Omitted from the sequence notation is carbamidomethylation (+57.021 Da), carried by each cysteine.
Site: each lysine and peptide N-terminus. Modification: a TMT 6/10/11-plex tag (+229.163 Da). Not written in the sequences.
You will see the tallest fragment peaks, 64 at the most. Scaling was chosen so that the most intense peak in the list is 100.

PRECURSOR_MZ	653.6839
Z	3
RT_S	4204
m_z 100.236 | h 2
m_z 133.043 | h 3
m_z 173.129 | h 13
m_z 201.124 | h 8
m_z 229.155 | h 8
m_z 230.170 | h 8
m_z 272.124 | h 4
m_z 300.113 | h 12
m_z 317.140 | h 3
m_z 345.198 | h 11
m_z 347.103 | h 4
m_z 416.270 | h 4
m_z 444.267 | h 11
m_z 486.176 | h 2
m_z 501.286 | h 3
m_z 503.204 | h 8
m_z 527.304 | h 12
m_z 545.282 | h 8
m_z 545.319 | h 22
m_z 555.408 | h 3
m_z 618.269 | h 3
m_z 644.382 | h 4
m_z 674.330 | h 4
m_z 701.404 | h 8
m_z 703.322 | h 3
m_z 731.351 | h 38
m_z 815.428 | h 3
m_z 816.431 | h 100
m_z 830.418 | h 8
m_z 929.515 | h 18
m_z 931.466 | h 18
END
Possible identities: {"DVTVGDIVTVGECRPL": 0.99}
Modifications: only the fixed ones
Calculated mass: 1958.0346 Da
Precursor mass error: -2.4 ppm
Intensity explained: 91%
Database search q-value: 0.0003
Protein match: Small ribosomal subunit protein uS17 (rps11, Q7ZV05)
Organism: Danio rerio
Measured neutral mass: 1958.030 Da
Peptide ends: one end was not made by the enzyme
What each peak is: 133.04 is immonium C(cam) | 173.13 is int VT-CO | 201.12 is int VT | 229.16 is y2 | 230.17 is tag ion | 272.12 is int VGD | 317.14 is int CR | 345.20 is b1 | 347.10 is int GEC | 416.27 is a2 | 444.27 is b2 | 503.20 is int GECR | 527.30 is b3-H2O | 545.28 is y4 | 545.32 is b3 | 644.38 is b4 | 674.33 is y5 | 701.40 is b5 | 731.35 is y6 | 816.43 is b6 | 830.42 is y7 | 929.52 is b7 | 931.47 is y8

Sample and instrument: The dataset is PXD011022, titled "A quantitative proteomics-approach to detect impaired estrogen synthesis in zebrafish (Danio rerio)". Organism of origin: Danio rerio. Recorded for this sample: material: liver; time: 21 days exposure. The digesting enzyme was trypsin. The instrument was Q Exactive.